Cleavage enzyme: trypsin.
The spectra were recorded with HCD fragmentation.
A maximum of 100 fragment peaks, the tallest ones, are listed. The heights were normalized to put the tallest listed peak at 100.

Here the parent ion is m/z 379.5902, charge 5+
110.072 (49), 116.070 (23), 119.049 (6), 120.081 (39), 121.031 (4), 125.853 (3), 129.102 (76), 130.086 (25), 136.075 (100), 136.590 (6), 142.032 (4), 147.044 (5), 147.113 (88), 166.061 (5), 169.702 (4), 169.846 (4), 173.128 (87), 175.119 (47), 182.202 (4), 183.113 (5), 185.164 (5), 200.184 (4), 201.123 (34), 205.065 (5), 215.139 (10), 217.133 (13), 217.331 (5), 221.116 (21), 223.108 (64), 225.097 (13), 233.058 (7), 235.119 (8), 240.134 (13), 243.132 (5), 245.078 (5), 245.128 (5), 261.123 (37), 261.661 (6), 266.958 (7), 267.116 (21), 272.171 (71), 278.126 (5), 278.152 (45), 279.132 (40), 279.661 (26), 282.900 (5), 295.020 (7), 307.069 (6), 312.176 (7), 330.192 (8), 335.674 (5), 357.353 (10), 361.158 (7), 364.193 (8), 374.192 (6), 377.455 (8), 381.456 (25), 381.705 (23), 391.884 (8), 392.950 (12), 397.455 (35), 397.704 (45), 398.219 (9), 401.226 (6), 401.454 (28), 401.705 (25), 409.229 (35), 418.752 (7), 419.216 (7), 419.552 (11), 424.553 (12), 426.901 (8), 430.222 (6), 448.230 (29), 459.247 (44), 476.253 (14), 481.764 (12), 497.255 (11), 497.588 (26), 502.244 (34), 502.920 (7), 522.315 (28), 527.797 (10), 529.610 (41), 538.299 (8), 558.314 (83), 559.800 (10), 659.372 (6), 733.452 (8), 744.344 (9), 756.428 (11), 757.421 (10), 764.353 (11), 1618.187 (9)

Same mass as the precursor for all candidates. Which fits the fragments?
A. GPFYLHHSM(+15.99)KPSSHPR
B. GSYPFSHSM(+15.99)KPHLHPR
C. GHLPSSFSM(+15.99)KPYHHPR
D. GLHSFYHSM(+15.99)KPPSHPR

GSYPFSHSM(+15.99)KPHLHPR, option B.

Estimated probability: 0.99
Fragment matches: 110.072 Imm-H; 120.081 Imm-F; 136.075 Imm-Y; 136.590 y2^2+; 175.119 y1; 261.661 y4^2+; 272.171 y2; 330.192 y5^2+; 409.229 y3; 419.216 y10^3+; 448.230 y11^3+; 497.255 y12^3+; 522.315 y4; 527.797 y9-CH4SO^2+; 529.610 y13^3+; 559.800 y9^2+; 659.372 y5; 756.428 y6